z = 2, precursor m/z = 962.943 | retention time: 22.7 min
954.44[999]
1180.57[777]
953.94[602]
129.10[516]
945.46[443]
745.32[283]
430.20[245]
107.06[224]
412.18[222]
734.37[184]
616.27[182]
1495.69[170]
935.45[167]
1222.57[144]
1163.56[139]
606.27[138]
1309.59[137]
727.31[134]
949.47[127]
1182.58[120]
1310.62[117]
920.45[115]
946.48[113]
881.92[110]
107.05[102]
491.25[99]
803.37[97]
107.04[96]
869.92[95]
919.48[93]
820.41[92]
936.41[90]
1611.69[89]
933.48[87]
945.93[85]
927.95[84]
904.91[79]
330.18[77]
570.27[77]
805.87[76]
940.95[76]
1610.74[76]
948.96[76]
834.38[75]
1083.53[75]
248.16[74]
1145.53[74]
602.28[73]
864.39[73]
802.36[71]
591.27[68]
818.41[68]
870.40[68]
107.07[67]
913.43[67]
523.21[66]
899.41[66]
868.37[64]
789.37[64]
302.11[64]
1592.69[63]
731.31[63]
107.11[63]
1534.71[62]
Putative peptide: EGKDWEPYWKDENTK
Probability correct: 0.99
Modifications: none; Explained intensity: 55%; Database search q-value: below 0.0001; Protein match: Methionine--tRNA ligase (metG, F0RBD4); Residues: 280-294; Measured neutral mass: 1923.871 Da; Residues whose order the peaks leave open: E1-G2, E12-N13, T14-K15
What each peak is: y2 248.16, y4 491.25, y5 606.27, y6 734.37, y7 920.45, y8 1083.53, y9 1180.57, y11 1495.69, y12 2+ 805.87, y13 2+ 869.92, b4 430.20, b5 616.27, b6 745.32, y1-H2O 129.10, y9-NH3 1163.56, y12-H2O 1592.69, b4-H2O 412.18, b6-H2O 727.31, parent-H2O 2+ 953.94, parent-NH3 2+ 954.44

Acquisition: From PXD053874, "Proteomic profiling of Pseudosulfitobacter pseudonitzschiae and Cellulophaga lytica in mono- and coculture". The study covers Cellulophaga lytica and Pseudosulfitobacter pseudonitzschiae. Experimental condition: material: cells from agar colonies; medium: RMAR agar (1.2% agar). The enzyme used for digestion was trypsin. How were the spectra acquired? On Orbitrap Exploris 480, using HCD.